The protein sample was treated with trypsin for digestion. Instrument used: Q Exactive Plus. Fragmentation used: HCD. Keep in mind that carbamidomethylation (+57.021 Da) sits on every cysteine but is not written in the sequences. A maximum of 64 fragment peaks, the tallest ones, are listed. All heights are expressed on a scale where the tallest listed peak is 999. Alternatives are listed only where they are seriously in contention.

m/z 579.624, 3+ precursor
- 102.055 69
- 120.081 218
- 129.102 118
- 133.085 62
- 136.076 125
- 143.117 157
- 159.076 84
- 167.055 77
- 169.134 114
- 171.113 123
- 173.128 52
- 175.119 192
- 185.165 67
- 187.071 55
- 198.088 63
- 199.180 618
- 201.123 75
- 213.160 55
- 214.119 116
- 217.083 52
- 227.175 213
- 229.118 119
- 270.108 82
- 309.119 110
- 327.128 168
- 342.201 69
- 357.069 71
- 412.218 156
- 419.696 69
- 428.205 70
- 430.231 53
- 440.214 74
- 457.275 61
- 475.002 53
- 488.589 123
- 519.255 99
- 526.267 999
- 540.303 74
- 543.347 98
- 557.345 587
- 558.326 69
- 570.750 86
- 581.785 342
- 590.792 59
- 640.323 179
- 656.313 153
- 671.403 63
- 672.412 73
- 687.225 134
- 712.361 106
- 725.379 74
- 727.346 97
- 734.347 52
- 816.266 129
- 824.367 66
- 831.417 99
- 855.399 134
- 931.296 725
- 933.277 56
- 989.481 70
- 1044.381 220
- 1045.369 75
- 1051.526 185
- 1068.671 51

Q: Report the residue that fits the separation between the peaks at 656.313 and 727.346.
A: Peak-to-peak difference 71.033; matches alanine (A), residue mass 71.037.

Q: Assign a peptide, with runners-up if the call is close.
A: {"EGTGIVEPVQAHGTGER": 0.99}

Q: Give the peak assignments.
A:
102.055 → a(1)
159.076 → a(2)
175.119 → y(1)
187.071 → b(2)
270.108 → b(3)-H2O
327.128 → b(4)-H2O
342.201 → IVE internal
419.696 → y(8)-NH3 2+
428.205 → y(8) 2+
440.214 → b(5)-H2O
519.255 → y(5)
526.267 → y(10) 2+
581.785 → y(11)-H2O 2+
590.792 → y(11) 2+
640.323 → y(12) 2+
656.313 → y(6)
725.379 → y(14) 2+
727.346 → y(7)
855.399 → y(8)
1051.526 → y(10)

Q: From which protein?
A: Uncharacterized protein (Mp_1g04870, A0AAF6ALK9), residues 1058 to 1074; the same sequence is also encoded elsewhere (other genes: 1).

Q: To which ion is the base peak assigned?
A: The signal at m/z 526.267 corresponds to y(10) 2+, namely the last 10 residues (PVQAHGTGER), charge 2+.

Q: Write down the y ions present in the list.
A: y1, y5, y6, y7, y8, y10, y11, y12 and y14.

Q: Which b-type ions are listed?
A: b2.